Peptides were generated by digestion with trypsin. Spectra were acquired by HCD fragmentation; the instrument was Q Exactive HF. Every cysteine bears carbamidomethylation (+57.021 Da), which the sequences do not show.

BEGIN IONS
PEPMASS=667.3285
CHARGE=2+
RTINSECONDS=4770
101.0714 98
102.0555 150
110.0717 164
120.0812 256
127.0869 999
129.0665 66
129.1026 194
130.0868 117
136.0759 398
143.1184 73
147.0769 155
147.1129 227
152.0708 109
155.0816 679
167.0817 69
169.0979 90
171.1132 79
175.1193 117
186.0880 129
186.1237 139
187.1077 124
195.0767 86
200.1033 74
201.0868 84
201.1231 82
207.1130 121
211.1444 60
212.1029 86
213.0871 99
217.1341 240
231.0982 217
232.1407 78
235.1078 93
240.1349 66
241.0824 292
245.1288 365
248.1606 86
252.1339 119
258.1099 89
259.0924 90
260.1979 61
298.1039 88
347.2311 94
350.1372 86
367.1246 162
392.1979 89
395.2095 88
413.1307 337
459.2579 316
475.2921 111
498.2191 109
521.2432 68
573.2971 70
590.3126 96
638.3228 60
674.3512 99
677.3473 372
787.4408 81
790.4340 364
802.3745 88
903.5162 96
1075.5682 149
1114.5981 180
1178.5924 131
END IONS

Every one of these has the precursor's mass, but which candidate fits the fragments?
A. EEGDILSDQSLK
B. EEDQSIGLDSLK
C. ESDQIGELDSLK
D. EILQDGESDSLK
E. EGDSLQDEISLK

Choice A (EEGDILSDQSLK). b and y ion matches: 10 for A, 5 for B, 3 for C, 3 for D and 3 for E.

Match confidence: 0.99
Fragment matches: 101.0714: Q immonium; 102.0555: a1; 129.1026: y1-18; 130.0868: y1-17; 147.1129: y1; 231.0982: a2; 241.0824: b2-18; 259.0924: b2; 260.1979: y2; 298.1039: b3-18; 347.2311: y3; 413.1307: b4-18; 475.2921: y4; 573.2971: y5-17; 590.3126: y5; 677.3473: y6; 790.4340: y7; 903.5162: y8; 1075.5682: y10